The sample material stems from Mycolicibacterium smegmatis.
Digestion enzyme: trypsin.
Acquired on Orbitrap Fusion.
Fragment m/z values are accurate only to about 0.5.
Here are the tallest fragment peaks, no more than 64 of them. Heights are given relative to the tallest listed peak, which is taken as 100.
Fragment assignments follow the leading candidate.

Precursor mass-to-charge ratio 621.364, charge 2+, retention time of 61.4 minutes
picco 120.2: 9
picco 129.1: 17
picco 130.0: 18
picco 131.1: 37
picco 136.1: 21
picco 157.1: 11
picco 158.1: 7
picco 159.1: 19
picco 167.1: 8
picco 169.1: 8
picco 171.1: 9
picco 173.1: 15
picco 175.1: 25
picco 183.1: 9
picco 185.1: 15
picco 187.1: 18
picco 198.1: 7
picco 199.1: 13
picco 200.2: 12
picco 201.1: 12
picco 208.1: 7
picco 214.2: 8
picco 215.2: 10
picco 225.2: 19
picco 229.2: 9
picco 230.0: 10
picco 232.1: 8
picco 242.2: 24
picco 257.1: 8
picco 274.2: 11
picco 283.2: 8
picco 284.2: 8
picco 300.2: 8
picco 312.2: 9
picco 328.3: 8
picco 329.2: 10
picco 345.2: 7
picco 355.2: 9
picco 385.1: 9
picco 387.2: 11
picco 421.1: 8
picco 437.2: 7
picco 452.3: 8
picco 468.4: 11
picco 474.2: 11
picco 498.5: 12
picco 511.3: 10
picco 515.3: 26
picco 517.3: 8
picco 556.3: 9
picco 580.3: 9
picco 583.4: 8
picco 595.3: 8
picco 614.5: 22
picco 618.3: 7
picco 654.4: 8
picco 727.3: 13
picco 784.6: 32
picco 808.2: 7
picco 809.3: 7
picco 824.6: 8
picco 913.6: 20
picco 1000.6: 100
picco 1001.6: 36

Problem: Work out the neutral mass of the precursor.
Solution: First m/z − 1.00728, then × 2: 1240.713 Da.

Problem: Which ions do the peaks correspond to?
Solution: 157.1 (y1-H2O), 175.1 (y1), 214.2 (a2), 225.2 (b2-NH3), 242.2 (b2), 274.2 (y2), 312.2 (b3-NH3), 329.2 (b3), 387.2 (y3), 515.3 (y4), 614.5 (y5), 727.3 (b7), 784.6 (y7), 913.6 (y8), 1000.6 (y9), 1001.6 (y9 13C)

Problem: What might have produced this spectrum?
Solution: LQSEGLVQLVR (99%)

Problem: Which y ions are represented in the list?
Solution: y1, y2, y3, y4, y5, y7, y8 and y9.